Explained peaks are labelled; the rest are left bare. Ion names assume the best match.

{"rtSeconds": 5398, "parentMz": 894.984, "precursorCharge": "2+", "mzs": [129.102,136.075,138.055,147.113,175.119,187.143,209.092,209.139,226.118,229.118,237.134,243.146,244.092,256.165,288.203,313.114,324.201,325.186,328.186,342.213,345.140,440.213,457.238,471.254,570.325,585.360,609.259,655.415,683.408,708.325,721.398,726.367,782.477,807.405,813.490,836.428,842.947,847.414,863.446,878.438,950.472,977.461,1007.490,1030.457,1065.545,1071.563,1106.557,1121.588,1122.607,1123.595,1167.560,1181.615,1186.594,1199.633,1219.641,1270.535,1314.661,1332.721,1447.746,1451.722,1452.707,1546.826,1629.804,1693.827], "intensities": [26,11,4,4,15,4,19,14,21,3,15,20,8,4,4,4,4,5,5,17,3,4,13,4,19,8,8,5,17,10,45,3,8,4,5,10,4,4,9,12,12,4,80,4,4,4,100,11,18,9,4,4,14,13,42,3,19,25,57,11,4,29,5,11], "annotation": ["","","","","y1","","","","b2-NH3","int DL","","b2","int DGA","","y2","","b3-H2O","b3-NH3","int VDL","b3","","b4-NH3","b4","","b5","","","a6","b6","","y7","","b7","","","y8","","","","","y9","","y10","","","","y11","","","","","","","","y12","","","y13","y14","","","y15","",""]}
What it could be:
#1 NKVDLIVGNDGAFSAIR | 99%
Precursor neutral mass: 1787.953 Da

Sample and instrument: Sample: Mytilus edulis. The digesting enzyme was trypsin. Measurements were performed with Q Exactive as the instrument.